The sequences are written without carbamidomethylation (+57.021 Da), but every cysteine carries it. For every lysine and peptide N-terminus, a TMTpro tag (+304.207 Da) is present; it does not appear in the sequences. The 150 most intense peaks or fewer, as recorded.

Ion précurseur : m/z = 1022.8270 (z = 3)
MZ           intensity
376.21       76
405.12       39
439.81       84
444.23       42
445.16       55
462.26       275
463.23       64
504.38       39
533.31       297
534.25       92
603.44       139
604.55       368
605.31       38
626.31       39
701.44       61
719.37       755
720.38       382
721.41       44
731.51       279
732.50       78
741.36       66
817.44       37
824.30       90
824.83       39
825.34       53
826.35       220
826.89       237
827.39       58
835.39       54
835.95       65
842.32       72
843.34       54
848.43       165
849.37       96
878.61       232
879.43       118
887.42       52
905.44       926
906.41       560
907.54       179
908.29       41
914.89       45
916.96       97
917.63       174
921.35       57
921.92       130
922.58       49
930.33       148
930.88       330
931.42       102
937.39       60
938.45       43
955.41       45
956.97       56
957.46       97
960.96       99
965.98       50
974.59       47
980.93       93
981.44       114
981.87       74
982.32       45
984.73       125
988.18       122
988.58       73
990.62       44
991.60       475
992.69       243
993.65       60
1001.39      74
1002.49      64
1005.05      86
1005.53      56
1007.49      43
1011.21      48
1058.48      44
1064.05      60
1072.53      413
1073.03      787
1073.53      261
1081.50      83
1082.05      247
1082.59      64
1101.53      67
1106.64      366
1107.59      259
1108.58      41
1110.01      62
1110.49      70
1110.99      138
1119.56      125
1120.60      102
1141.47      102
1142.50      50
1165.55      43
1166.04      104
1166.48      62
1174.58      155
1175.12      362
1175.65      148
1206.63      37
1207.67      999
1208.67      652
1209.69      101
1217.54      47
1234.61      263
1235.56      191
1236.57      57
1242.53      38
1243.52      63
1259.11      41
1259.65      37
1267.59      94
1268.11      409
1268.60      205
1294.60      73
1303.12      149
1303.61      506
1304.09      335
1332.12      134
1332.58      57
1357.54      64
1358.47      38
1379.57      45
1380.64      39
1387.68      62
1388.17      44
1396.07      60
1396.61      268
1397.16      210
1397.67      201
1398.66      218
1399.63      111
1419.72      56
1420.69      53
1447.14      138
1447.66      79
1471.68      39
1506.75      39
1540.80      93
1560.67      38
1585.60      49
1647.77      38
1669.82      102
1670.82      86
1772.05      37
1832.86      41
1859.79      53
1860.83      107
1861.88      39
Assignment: AAGVQFLDTPDSYYDTLGEWAGETR
Est. probability: 99%
Modifications: only the fixed ones | Elemental formula: C131[13C]7H201N31[15N]2O46 | Monoisotopic mass: 3065.4579 Da | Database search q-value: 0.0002 | From protein: 4-hydroxyphenylpyruvate dioxygenase (KY5_3070c, A0A291Q949) | Position in protein: 290-314 | Neutral mass: 3065.459 Da
Peak annotations: b1 = 376.21; b6²⁺ = 439.81; y4-H2O = 444.23; y4 = 462.26; y4 isotope = 463.23; b3 = 504.38; y5 = 533.31; y5 isotope = 534.25; b4 = 603.44; b9²⁺ = 604.55; y6 = 719.37; y6 isotope = 720.38; b5 = 731.51; b5 isotope = 732.50; y14²⁺ = 824.30; y7 = 848.43; y7 isotope = 849.37; b6 = 878.61; b6 isotope = 879.43; y8-H2O = 887.42; y8 = 905.44; y8 isotope = 906.41; b14²⁺ = 916.96; y16²⁺ = 930.88; y17²⁺ = 980.93; b7 = 991.60; b7 isotope = 992.69; b17-H2O²⁺ = 1072.53; b17²⁺ = 1081.50; b8 = 1106.64; b8 isotope = 1107.59; y10 = 1119.56; y10 isotope = 1120.60; b19²⁺ = 1174.58; b9 = 1207.67; b9 isotope = 1208.67; y11-NH3 = 1217.54; y11 = 1234.61; y11 isotope = 1235.56; b20²⁺ = 1267.59; b21²⁺ = 1303.61; b22²⁺ = 1332.12; b23²⁺ = 1396.61; b11 = 1419.72; b11 isotope = 1420.69; b24²⁺ = 1447.14; b12 = 1506.75; y13 = 1560.67; y14 = 1647.77; b13 = 1669.82; b13 isotope = 1670.82; b14 = 1832.86; y16 = 1859.79

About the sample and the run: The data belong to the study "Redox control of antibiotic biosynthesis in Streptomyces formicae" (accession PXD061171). Species of origin: Streptomyces formicae. Recorded for this sample: material: whole-cell biomass; medium: SFM agar; time: 5 days growth. For digestion, trypsin was used. Tandem mass spectra were obtained on Orbitrap Eclipse by means of CID fragmentation. MS2 resolution: low (0.5 m/z tolerance).